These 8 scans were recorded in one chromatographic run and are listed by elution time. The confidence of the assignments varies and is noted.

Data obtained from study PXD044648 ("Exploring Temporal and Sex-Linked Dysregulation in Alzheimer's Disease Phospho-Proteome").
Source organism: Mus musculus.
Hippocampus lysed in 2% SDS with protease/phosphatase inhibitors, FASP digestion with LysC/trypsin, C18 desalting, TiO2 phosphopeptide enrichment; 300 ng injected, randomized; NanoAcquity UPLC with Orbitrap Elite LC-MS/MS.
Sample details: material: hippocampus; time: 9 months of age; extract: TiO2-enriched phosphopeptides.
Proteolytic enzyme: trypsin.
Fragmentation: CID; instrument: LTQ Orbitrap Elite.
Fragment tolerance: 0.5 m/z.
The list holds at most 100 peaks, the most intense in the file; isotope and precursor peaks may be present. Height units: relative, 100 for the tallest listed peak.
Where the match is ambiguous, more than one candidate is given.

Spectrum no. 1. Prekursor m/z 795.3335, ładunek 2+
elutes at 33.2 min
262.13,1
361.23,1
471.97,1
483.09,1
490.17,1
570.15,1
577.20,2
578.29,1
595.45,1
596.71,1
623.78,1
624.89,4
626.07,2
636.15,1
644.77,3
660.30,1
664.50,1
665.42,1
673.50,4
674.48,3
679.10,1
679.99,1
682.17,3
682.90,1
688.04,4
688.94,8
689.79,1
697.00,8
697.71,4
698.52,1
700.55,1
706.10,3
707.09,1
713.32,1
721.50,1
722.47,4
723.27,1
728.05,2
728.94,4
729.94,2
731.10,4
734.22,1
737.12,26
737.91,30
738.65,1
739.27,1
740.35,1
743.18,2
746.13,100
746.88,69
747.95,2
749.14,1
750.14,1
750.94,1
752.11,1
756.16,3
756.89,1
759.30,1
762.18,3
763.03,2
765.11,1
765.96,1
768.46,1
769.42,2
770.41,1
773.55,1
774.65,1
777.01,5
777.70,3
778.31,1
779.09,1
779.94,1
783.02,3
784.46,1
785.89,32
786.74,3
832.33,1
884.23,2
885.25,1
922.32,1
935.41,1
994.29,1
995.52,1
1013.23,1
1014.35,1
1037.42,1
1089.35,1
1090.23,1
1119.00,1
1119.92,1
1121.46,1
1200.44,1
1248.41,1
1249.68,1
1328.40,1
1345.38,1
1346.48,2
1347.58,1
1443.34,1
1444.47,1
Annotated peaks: y5 (577.20) | y5 isotope (578.29) | y11-H3PO4^2+ (624.89) | b12-H3PO4^2+ (673.50) | y12-H3PO4^2+ (688.94) | b12^2+ (722.47) | y12-H2O^2+ (728.94) | y12^2+ (737.91) | prec-H3PO4^2+ (746.13) | prec-H2O^2+ (785.89)
Proposed sequence: DKKES[Phospho]TDESEVDK - 0.90; else DKKEST[Phospho]DESEVDK - 0.05
Same sequence; the site is what is uncertain.
Mods: phosphorylation on S5
Monoisotopic mass: 1588.6505 Da
Neutral mass: 1588.652 Da

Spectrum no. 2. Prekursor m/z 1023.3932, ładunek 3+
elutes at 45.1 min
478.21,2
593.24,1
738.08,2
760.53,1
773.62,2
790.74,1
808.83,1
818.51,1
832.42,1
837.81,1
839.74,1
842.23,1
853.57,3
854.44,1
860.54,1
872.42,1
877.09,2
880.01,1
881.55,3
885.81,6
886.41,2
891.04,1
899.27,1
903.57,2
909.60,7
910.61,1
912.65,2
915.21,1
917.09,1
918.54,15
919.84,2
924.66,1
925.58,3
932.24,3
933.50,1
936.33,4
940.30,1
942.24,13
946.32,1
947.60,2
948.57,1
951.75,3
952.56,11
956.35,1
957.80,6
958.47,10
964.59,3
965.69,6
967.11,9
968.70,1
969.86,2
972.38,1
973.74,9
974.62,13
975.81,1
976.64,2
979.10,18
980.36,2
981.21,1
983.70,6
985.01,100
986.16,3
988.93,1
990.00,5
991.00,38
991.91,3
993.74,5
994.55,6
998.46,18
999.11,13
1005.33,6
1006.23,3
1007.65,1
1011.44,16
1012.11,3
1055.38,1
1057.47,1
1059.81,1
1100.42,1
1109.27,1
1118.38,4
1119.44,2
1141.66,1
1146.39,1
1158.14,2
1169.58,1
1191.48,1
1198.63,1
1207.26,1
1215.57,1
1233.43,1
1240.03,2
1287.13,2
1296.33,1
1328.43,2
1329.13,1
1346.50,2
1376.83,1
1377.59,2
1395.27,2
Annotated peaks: y16^2+ (881.55) | b16^2+ or y24^3+ (918.54) | y8 (932.24) | y25^3+ (942.24) | b17-H2O^2+ (967.11) | y26-H2O^3+ (974.62) | prec-H3PO4^3+ (991.00) | b9 (1011.44) | y10 (1118.38) | b23-H2O^2+ (1287.13)
Proposed sequence: EDAPPEDKES[Phospho]ESEAKLDGETAS[Phospho]DSESR - 0.30; else EDAPPEDKES[Phospho]ESEAKLDGETASDSES[Phospho]R - 0.20; else EDAPPEDKES[Phospho]ESEAKLDGETASDS[Phospho]ESR - 0.15; else EDAPPEDKESES[Phospho]EAKLDGETAS[Phospho]DSESR - 0.10
Same sequence; the site is what is uncertain.
Neutral mass: 3067.158 Da

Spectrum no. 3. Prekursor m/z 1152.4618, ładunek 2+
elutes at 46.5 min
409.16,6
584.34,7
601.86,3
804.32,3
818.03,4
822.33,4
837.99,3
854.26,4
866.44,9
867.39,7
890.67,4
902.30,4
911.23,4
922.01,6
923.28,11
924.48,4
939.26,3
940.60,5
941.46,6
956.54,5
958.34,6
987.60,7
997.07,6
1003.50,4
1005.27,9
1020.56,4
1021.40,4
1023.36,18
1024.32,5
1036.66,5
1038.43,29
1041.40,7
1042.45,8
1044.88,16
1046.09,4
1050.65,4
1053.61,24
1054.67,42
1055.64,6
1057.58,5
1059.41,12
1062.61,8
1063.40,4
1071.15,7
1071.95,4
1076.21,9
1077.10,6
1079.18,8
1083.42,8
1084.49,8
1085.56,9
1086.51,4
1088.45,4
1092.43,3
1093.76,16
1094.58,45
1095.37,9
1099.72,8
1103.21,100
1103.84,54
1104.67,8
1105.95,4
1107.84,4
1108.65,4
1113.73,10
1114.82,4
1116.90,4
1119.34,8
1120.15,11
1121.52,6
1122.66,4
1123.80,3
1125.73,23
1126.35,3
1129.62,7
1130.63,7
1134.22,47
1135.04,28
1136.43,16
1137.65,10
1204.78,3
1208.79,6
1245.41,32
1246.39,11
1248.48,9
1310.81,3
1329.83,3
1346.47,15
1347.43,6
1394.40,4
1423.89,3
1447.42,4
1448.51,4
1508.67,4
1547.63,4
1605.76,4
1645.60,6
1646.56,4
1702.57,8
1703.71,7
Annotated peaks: y3 (409.16) | b5-H2O (584.34) | y7 (866.44) | b9-NH3 (941.46) | b9 (958.34) | y18^2+ (1023.36) | b10-H2O (1041.40) | b10-NH3 (1042.45) | b10 (1059.41) | y19-H2O^2+ (1079.18) | prec-H3PO4^2+ (1103.21) | y10 (1245.41) | y10 isotope (1246.39) | y11-H3PO4 (1248.48) | y11 (1346.47) | y11 isotope (1347.43) | y12 (1447.42) | y14-H3PO4 (1547.63) | y14 (1645.60) | y14 isotope (1646.56) | y15 (1702.57) | y15 isotope (1703.71)
Proposed sequence: EENQTGPTTTPS[Phospho]DTQDLDM[Oxidation]K - 0.85; else EENQTGPTTTPSDT[Phospho]QDLDM[Oxidation]K - 0.15
Same sequence; the site is what is uncertain.
Mods: phosphorylation on S12 and oxidation on M19
Monoisotopic mass: 2302.9148 Da
Neutral mass: 2302.909 Da

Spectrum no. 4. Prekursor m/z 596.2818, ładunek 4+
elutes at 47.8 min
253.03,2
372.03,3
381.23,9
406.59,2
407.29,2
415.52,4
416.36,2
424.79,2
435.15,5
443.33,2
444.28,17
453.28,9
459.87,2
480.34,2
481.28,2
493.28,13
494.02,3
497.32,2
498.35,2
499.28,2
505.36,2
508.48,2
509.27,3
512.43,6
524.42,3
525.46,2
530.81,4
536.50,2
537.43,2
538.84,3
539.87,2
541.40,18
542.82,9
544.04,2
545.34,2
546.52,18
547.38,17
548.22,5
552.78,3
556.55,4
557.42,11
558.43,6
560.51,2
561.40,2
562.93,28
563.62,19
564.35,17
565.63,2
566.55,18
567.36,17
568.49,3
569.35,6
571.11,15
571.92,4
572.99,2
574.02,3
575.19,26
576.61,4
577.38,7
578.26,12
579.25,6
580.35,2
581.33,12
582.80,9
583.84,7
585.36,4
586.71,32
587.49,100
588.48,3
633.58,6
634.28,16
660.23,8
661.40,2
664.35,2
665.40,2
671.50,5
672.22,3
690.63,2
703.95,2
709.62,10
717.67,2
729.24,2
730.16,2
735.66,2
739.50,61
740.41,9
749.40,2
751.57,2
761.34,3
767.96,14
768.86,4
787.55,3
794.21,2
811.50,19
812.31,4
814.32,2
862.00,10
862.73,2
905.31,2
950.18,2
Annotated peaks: b7^2+ (381.23) | b9^2+ (453.28) | y16^3+ (541.40) | y17^3+ (575.19) | y12^2+ (634.28) | b6 (660.23) | b6 isotope (661.40) | y14^2+ (739.50) | b7 (761.34) | y15^2+ (767.96) | y16^2+ (811.50) | y17^2+ (862.00) | b9 (905.31)
Proposed sequence: DKTESVTSGPLSPEGSPSKS[Phospho]PSK - 0.35; else DKTESVTSGPLSPEGS[Phospho]PSKSPSK - 0.30; else DKTESVTSGPLS[Phospho]PEGSPSKSPSK - 0.15; else DKTESVTSGPLSPEGSPSKSPS[Phospho]K - 0.05
Same sequence; the site is what is uncertain.
Neutral mass: 2381.098 Da

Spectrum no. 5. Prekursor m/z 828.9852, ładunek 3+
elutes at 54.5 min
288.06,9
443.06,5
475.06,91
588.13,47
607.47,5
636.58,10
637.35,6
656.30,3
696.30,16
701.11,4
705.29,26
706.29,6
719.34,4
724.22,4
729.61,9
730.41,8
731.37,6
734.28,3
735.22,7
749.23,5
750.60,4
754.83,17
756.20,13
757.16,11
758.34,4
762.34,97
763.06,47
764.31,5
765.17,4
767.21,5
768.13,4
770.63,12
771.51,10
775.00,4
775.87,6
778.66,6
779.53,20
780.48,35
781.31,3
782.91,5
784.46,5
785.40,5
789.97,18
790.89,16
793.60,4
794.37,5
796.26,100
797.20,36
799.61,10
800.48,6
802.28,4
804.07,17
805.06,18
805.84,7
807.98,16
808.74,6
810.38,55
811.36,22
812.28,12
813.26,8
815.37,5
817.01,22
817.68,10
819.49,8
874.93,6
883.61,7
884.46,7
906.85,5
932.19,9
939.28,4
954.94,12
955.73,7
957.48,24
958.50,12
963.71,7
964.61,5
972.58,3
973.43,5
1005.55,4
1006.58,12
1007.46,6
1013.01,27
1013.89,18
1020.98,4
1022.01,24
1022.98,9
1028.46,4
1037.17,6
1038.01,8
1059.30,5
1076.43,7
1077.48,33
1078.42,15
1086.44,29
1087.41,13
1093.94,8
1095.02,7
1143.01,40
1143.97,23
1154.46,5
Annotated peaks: y9^2+ or y10-H3PO4^2+ (588.13) | y11^2+ (705.29) | b6 (719.34) | y12^2+ (754.83) | y18^3+ (762.34) | prec-H3PO4^3+ (796.26) | y13^2+ (819.49) | y15^2+ (957.48) | y16-H2O^2+ (1013.01) | y16^2+ (1022.01) | b9 (1076.43) | y9-H3PO4 (1077.48) | y9-H3PO4 isotope (1078.42) | y17^2+ (1086.44) | y18-H3PO4^2+ (1093.94) | y18^2+ (1143.01)
Proposed sequence: AELEEM[Oxidation]EEVHPS[Phospho]DEEEEETK - 0.95
Mods: oxidation on M6 and phosphorylation on S12
Monoisotopic mass: 2483.9411 Da
Neutral mass: 2483.934 Da

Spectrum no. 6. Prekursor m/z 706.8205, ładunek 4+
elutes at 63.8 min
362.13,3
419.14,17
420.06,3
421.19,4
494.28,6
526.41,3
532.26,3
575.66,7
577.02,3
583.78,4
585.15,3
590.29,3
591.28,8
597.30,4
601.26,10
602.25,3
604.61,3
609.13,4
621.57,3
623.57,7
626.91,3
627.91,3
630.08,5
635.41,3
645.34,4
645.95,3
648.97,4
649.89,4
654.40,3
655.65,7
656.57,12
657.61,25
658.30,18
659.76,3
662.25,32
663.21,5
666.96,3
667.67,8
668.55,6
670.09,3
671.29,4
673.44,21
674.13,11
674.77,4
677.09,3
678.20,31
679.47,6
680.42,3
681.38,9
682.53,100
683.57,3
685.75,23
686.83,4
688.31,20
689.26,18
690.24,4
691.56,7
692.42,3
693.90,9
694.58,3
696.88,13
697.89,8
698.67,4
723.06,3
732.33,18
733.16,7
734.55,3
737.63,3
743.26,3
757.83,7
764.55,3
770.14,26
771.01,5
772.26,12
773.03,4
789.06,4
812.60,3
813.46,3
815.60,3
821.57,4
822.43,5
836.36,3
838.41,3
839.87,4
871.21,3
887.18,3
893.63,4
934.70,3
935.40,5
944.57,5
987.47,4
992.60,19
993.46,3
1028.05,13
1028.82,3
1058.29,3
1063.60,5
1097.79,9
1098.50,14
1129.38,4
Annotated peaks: y3 (362.13) | y4 (419.14) | y4 isotope (420.06) | y5 (532.26) | y6-H3PO4 (601.26) | y6-H3PO4 isotope (602.25) | b17^3+ (662.25) | y13-H3PO4^2+ or y19-H3PO4^3+ (673.44) | y6-H2O or a6 (681.38) | prec-H3PO4^4+ (682.53) | b18^3+ (685.75) | y7 or b21-H3PO4^3+ (770.14) | b7 (838.41) | y10-H3PO4 (987.47) | b17^2+ (992.60) | b18^2+ (1028.05)
Proposed sequence: LPVHVYEVDEEADKDEDAAS[Phospho]LGSQK - 0.95
Mods: phosphorylation on S20
Monoisotopic mass: 2823.2488 Da
Neutral mass: 2823.253 Da

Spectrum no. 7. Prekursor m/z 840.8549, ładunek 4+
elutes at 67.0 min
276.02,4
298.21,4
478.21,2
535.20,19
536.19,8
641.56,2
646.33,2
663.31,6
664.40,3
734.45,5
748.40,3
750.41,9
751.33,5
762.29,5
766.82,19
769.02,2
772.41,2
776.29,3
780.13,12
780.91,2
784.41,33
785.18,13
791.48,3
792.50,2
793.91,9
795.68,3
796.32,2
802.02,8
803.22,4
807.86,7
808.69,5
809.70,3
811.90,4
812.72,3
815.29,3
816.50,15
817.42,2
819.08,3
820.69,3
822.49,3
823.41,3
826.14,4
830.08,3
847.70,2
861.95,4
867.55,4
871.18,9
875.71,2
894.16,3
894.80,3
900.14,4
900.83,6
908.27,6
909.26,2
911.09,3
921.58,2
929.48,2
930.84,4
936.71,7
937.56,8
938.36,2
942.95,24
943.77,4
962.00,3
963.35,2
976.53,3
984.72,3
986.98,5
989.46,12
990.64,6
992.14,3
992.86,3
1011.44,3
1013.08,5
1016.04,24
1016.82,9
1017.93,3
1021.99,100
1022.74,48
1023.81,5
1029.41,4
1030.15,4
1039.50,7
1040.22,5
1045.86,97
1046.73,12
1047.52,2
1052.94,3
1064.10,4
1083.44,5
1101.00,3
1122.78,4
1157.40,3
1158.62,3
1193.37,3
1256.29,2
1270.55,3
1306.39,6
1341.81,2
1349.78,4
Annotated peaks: b3 (298.21) | y4 (478.21) | y5 (535.20) | y5 isotope (536.19) | y6 (663.31) | y7 (750.41) | y7 isotope (751.33) | b22^3+ (871.18) | b24^3+ (942.95) | y25^3+ or y26-H3PO4^3+ (989.46) | y26-H2O^3+ (1016.04) | y26^3+ (1021.99) | y27^3+ (1045.86)
Proposed sequence: LLAPEDVKQS[Phospho]PDEFC[Carbamidomethyl]HSDFEDASQGSDTR - 0.80; else LLAPEDVKQSPDEFC[Carbamidomethyl]HS[Phospho]DFEDASQGSDTR - 0.15
Same sequence; the site is what is uncertain.
Neutral mass: 3359.390 Da

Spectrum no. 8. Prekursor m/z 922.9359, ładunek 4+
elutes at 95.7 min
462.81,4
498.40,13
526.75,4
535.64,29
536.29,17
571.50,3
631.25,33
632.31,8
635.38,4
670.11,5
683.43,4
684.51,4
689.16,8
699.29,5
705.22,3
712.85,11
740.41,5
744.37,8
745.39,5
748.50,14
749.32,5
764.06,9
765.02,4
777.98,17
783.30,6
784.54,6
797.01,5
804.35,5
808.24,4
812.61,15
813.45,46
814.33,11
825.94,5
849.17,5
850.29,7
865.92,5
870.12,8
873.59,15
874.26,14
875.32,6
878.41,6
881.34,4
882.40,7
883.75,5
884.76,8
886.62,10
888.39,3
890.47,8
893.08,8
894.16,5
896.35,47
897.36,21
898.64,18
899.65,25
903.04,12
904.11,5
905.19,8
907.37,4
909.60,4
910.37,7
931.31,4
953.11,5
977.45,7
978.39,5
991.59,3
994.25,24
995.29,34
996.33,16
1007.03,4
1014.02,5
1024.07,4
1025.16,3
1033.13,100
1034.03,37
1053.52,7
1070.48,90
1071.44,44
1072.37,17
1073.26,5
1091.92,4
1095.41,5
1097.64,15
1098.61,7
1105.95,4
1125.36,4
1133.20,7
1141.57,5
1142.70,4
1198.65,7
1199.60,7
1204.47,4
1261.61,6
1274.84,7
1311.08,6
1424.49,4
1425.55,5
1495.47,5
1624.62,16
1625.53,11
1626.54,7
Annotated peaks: y10^2+ (535.64) | b12^2+ (631.25) | b13^2+ (712.85) | b14^2+ (748.50) | b8-H3PO4 (783.30) | b8 (881.34) | y8 (886.62) | b9-H3PO4 (896.35) | b9-H3PO4 isotope (897.36) | prec-H3PO4^4+ (898.64) | b9 (994.25) | y21^2+ (1033.13) | y10 (1070.48) | y10 isotope (1071.44) | y22^2+ (1097.64) | y23^2+ (1133.20) | y11 (1141.57) | y11 isotope (1142.70) | y12 (1198.65) | b11 (1204.47) | b13 (1424.49) | b14 (1495.47) | b15 (1624.62) | b15 isotope (1625.53)
Proposed sequence: EGS[Phospho]LGDELLPLGYAEPEPQEGASAGAPSPTLELASR - 0.90
Mods: phosphorylation on S3
Monoisotopic mass: 3687.7193 Da
Neutral mass: 3687.714 Da